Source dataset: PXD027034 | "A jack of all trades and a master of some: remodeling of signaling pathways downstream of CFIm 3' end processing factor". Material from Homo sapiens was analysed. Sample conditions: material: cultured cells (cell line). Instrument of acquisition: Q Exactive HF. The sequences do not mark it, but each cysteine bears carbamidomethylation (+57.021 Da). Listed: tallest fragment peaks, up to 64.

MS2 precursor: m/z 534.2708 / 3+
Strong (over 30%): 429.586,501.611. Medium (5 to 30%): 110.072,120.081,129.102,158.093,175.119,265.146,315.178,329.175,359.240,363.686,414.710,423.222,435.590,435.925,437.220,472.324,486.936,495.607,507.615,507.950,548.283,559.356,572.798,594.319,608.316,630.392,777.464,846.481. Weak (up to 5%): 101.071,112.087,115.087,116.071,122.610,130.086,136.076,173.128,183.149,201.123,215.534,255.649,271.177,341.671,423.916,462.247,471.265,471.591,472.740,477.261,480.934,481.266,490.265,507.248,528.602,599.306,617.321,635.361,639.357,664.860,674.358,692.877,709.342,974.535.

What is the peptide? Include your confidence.
TDRRQS[+79.9663]FASLALR
Assignment confidence: good, 85%
Lower-ranked matches: T[+79.9663]DRRQSFASLALR - speculative, 15%

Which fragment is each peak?
| m/z | ion |
|---|---|
| 175.119 | y1 |
| 359.240 | y3 |
| 472.324 | y4 |
| 559.356 | y5 |
| 630.392 | y6 |
| 777.464 | y7 |
| 462.247 | y11^3+ |
| 265.146 | b4^2+ |
| 329.175 | b5^2+ |
| 158.093 | y1-NH3 |
| 271.177 | y2-NH3 |
| 846.481 | y8-H3PO4 |
| 974.535 | y9-H3PO4 |
| 363.686 | b6-H3PO4^2+ |
| 437.220 | b7-H3PO4^2+ |
| 572.798 | b10-H3PO4^2+ |
| 608.316 | b11-H3PO4^2+ |
| 664.860 | b12-H3PO4^2+ |
| 501.611 | precursor-H3PO4^3+ |
| 173.128 | internal SL-CO |
| 201.123 | internal SL |
| 101.071 | immonium Q |
| 112.087 | immonium R-NH3 |
| 120.081 | immonium F |